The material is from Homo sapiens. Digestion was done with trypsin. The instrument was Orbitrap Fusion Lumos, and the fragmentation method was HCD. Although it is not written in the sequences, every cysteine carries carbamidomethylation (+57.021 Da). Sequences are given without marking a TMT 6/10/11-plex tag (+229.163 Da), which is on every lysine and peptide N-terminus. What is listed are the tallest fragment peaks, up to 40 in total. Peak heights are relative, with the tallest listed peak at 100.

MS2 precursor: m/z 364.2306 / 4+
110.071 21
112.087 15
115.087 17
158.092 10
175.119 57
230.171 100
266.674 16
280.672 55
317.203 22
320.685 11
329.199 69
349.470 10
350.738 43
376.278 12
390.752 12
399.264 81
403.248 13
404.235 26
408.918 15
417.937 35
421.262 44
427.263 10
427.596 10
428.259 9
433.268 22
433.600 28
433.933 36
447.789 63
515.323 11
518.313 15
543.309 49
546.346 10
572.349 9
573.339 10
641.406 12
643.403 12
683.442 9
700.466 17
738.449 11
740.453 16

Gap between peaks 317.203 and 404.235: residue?
Observed 87.032, residue mass 87.032, matched to serine (S).

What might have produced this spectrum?
#1 SSRPPPAKR: very high, 99%

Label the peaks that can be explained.
112.087 (immonium R-NH3); 158.092 (y1-NH3); 175.119 (y1); 230.171 (whole tag); 280.672 (b3++); 317.203 (b1); 320.685 (b4-NH3++); 329.199 (b4++); 350.738 (y4++); 390.752 (y5-NH3++); 399.264 (y5++); 404.235 (b2); 447.789 (y6++); 543.309 (b3-NH3); 683.442 (y4-NH3); 700.466 (y4)